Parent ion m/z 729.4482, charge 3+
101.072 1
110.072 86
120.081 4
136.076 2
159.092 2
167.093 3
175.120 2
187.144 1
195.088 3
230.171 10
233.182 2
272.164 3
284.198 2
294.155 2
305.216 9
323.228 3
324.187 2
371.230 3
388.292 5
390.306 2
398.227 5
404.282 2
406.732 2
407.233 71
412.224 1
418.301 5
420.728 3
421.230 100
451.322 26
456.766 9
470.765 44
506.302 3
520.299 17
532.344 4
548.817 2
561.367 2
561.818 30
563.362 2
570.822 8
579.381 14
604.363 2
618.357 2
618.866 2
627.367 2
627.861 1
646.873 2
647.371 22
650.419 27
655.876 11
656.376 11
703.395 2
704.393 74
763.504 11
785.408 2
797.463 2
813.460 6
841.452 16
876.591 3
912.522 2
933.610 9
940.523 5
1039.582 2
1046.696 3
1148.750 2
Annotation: 451.322 = y1 +K[+304.2071]; 579.381 = y2 +Q; 650.419 = y3 +A; 763.504 = y4 +L; 876.591 = y5 +L; 933.610 = y6 +G; 1046.696 = y7 +L; 418.301 = b1 +[+304.2071]-L; 532.344 = b2 +N; 647.371 = b3 +D; 704.393 = b4 +G; 841.452 = b5 +H; 421.230 = b5++; 940.523 = b6 +V; 470.765 = b6++; 1039.582 = b7 +V; 520.299 = b7++; 570.822 = b8++ +T; 627.367 = b9++ +L; 655.876 = b10++ +G; 561.367 = y2-H2O; 412.224 = b5-H2O++; 561.818 = b8-H2O++; 618.357 = b9-H2O++; 646.873 = b10-H2O++; 390.306 = a1; 813.460 = a5; 912.522 = a6; 167.093 = GH-CO internal; 195.088 = GH internal; 272.164 = TLG internal; 284.198 = LGL internal; 294.155 = GHV internal; 371.230 = VTLG internal; 101.072 = Imm-Q; 110.072 = Imm-H; 305.216 = whole tag; 656.376 = b10++ isotope
Top hit: [+304.2071]-LNDGHVVTLGLLAQK[+304.2071], confident
Modifications: a TMTpro tag on the N-terminus and a TMTpro tag on K15
Monoisotopic mass: 2185.3080 Da
Precursor error: +6.8 ppm
Share of listed intensity explained: 80%
Cleavages seen: 14 of 14
Residues the ladder does not order: none

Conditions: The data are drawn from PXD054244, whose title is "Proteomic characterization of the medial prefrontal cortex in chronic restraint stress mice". The origin of the sample is Mus musculus. Recorded for this sample: material: medial prefrontal cortex. For digestion, trypsin was used. Instrument = Orbitrap Fusion Lumos.